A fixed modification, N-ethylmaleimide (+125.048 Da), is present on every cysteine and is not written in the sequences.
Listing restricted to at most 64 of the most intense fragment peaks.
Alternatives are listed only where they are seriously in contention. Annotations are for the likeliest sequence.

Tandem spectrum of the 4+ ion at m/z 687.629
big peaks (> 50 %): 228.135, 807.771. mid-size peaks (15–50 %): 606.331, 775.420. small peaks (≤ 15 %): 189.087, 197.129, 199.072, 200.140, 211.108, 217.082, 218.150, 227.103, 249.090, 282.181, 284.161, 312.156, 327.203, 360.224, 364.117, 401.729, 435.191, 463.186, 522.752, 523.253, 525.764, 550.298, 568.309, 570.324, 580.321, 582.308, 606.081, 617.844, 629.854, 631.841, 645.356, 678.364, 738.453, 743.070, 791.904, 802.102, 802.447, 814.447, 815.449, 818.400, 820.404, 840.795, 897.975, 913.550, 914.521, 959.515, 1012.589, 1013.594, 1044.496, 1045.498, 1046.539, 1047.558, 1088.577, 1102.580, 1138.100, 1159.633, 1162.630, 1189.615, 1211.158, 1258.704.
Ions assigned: 197.13 is internal-VP, 200.14 is a(2), 211.11 is b(2)-NH3, 218.15 is y(2), 228.14 is b(2), 327.20 is b(3), 360.22 is y(4), 550.30 is internal-PPQQV, 580.32 is y(12)²⁺, 606.08 is y(23)⁴⁺, 606.33 is y(23)⁴⁺+i, 629.85 is y(13)²⁺, 645.36 is y(7), 743.07 is y(21)³⁺, 775.42 is y(22)³⁺, 807.77 is y(23)³⁺, 840.80 is y(24)³⁺, 959.52 is y(10), 1046.54 is y(11), 1159.63 is y(12), 1162.63 is y(22)²⁺, 1211.16 is y(23)²⁺, 1258.70 is y(13)
Ranking:
* INVPPQQVQKDEIVISGEKDAVAAAK (confidence 90%)
Modifications: none; Chemical formula: C120H203N33O40; Calculated mass: 2746.4865 Da; Matched intensity: 61%; Source protein: Drosophila dodeca-satellite protein 1 (Dp1, Q9U982); Residues: 274-299; Taxon: Drosophila melanogaster; Measured neutral mass: 2746.487 Da
Another precursor seems to contribute: KNIDVPFVVPETQNEQAK/3 at m/z 686.03, with 570.32 is b(5), 814.45 is b(7), 818.40 is y(7), 1012.59 is b(9), 1044.50 is y(9)

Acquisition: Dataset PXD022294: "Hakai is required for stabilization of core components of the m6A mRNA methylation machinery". Origin (species): Drosophila melanogaster. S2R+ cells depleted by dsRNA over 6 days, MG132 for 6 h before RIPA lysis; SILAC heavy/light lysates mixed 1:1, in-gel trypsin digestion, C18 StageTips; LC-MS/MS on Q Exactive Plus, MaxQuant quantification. Conditions of this sample: strain: S2R+; material: cells; genotype: control knockdown (lacZ dsRNA). The proteins had been digested by trypsin. These are HCD spectra acquired on Q Exactive Plus.